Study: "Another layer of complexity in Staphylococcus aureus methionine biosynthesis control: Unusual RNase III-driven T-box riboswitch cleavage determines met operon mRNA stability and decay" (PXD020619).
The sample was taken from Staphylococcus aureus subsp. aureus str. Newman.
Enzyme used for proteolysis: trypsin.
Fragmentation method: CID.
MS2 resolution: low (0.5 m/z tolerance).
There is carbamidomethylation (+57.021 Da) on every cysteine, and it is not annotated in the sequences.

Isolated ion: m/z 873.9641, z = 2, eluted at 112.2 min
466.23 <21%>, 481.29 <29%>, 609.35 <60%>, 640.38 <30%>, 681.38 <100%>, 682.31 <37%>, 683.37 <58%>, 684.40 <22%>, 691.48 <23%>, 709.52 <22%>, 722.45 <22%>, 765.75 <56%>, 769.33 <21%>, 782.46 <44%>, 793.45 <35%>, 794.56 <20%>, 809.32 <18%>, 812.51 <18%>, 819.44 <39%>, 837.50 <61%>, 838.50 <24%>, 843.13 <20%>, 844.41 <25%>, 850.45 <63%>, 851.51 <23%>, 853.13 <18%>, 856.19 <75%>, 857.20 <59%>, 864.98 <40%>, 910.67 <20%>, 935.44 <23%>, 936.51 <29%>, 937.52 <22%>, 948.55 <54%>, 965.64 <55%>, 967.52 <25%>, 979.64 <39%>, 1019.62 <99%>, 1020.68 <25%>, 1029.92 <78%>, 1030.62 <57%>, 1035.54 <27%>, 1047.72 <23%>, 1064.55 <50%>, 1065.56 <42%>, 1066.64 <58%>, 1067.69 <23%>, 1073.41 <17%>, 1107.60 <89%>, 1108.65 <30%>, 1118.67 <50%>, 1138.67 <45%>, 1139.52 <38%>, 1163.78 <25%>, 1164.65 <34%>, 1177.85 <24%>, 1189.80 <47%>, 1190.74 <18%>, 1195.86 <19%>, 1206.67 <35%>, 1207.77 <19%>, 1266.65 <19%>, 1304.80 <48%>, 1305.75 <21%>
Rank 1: [+26.0157]-ALLNNMVQGVSQGYVK (confidence 65%)
Identified fragments: 466.23 y4 | 681.38 y6 | 682.31 y6 M+1 | 683.37 b6 | 684.40 b6 M+1 | 782.46 b7 | 837.50 y8 | 838.50 y8 M+1 | 864.98 precursor-H2O++ | 965.64 y9 | 967.52 b9 | 1064.55 y10 | 1065.56 y10 M+1 | 1066.64 b10 | 1067.69 b10 M+1